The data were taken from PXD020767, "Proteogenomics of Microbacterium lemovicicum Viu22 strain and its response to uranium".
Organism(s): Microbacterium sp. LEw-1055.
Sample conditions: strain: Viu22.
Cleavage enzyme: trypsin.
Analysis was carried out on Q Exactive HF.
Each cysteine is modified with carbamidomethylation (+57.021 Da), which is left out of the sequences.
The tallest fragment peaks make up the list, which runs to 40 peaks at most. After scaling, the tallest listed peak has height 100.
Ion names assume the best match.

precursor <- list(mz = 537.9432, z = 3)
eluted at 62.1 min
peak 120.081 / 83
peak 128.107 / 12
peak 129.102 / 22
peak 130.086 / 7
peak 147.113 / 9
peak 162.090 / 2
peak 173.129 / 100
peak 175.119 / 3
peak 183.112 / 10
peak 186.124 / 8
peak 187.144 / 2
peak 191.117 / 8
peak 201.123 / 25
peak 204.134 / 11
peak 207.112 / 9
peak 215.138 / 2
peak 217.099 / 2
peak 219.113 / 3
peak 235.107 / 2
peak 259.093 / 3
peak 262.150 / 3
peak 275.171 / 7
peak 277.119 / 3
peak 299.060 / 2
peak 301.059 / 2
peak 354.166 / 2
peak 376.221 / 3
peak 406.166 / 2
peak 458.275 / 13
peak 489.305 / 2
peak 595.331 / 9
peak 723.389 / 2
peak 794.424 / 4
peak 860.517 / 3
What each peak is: 175.119 = y1 +R, 262.150 = y2 +S, 458.275 = y4 +PV, 595.331 = y5 +H, 723.389 = y6 +Q, 794.424 = y7 +A, 201.123 = a2, 120.081 = imm(F)
Call: EVAFEELAQHPVSR
Match confidence: good
Modifications: none | Chemical formula: C71H110N20O23 | Precursor mass error: +1.5 ppm | Bonds covered: 6 of 13 | Measured neutral mass: 1610.808 Da
Probably co-isolated: SIFSDSIKDKLTAGK, 3+, precursor 537.30. Ions: 147.113 = y1, 204.134 = y2, 275.171 = y3, 376.221 = y4, 489.305 = y5, 860.517 = y8